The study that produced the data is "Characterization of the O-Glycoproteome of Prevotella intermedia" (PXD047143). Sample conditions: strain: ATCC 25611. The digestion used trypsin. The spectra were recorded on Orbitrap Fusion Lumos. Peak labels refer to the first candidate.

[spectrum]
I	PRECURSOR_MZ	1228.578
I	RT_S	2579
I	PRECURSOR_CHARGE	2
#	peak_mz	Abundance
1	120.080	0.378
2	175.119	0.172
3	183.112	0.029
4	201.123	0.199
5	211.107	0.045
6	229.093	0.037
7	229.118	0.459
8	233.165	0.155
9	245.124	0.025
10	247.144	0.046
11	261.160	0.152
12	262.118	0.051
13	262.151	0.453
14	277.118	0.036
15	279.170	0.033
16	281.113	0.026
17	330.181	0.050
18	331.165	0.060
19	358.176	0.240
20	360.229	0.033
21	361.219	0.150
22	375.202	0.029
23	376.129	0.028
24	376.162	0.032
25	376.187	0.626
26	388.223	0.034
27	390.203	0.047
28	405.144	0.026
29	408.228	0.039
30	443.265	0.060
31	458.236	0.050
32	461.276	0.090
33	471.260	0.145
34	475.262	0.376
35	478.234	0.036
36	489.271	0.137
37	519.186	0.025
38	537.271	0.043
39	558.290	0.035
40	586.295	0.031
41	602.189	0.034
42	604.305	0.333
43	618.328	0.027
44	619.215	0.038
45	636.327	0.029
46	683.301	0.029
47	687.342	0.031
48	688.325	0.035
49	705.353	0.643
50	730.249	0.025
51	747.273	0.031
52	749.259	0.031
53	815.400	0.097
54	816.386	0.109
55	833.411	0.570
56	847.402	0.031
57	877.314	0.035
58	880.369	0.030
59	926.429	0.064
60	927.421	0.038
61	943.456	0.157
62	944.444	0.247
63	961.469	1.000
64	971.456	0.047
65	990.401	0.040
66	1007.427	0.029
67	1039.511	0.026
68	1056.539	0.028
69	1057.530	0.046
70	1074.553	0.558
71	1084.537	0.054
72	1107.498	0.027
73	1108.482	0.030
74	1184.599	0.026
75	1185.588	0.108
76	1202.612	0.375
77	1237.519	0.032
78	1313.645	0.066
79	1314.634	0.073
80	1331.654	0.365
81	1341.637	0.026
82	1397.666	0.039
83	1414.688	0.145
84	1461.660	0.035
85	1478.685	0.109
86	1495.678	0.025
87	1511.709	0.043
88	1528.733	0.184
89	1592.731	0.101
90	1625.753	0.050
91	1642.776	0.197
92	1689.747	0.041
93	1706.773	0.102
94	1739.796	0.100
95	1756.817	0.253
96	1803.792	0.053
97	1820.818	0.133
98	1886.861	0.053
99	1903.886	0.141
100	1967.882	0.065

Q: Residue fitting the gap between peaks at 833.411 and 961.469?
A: The gap amounts to 128.058; the matching residue is glutamine (Q) at residue mass 128.059.

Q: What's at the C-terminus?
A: Residue: arginine (R).

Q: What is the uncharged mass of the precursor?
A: Neutral mass = 2 × (m/z − 1.00728) = 2455.141 Da.

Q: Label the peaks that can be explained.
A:
| m/z | ion |
|---|---|
| 120.080 | Imm-F |
| 175.119 | y1 |
| 201.123 | a2 |
| 211.107 | b2-18 |
| 229.093 | int(NN) |
| 229.118 | b2 |
| 233.165 | int(FL-28) |
| 245.124 | y2-17 |
| 247.144 | int(VF) |
| 261.160 | int(FL) |
| 262.118 | int(FN) |
| 262.151 | y2 |
| 358.176 | b3-18 |
| 360.229 | int(VFL) |
| 361.219 | y3 |
| 375.202 | int(LFN) |
| 376.129 | int(NNM[Oxidation]) |
| 376.162 | int(FNN) |
| 376.187 | b3 |
| 405.144 | int(M[Oxidation]EQ) |
| 408.228 | int(FLF) |
| 458.236 | y4-17 |
| 461.276 | a4 |
| 471.260 | b4-18 |
| 475.262 | y4 |
| 489.271 | b4 |
| 519.186 | int(NM[Oxidation]EQ) |
| 586.295 | y5-18 |
| 604.305 | y5 |
| 618.328 | b5-18 |
| 687.342 | y6-18 |
| 688.325 | y6-17 |
| 705.353 | y6 |
| 815.400 | y7-18 |
| 816.386 | y7-17 |
| 833.411 | y7 |
| 847.402 | b7-17 |
| 943.456 | y8-18 |
| 944.444 | y8-17 |
| 961.469 | y8 |
| 1056.539 | y9-18 |
| 1057.530 | y9-17 |
| 1074.553 | y9 |
| 1107.498 | b9-18 |
| 1108.482 | b9-17 |
| 1184.599 | y10-18 |
| 1185.588 | y10-17 |
| 1202.612 | y10 |
| 1237.519 | b10-17 |
| 1313.645 | y11-18 |
| 1314.634 | y11-17 |
| 1331.654 | y11 |
| 1414.688 | y12-64 |
| 1461.660 | y12-17 |
| 1478.685 | y12 |
| 1495.678 | b12 |
| 1528.733 | y13-64 |
| 1592.731 | y13 |
| 1642.776 | y14-64 |
| 1689.747 | y14-17 |
| 1706.773 | y14 |
| 1756.817 | y15-64 |
| 1803.792 | y15-17 |
| 1820.818 | y15 |
| 1903.886 | y16-64 |
| 1967.882 | y16 |

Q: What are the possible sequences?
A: EVFLFNNNM[Oxidation]EQIQQTENVSR (very high)

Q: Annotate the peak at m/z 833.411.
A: The ion y7 accounts for m/z 833.411: the last 7 residues (QTENVSR), charge 1+.

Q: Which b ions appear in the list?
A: b2, b3, b4 and b12.

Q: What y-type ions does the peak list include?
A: y1, y2, y3, y4, y5, y6, y7, y8, y9, y10, y11, y12, y13, y14, y15 and y16.

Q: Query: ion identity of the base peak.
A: The ion at m/z 961.469 is y8, corresponding to the last 8 residues (QQTENVSR), charge 1+.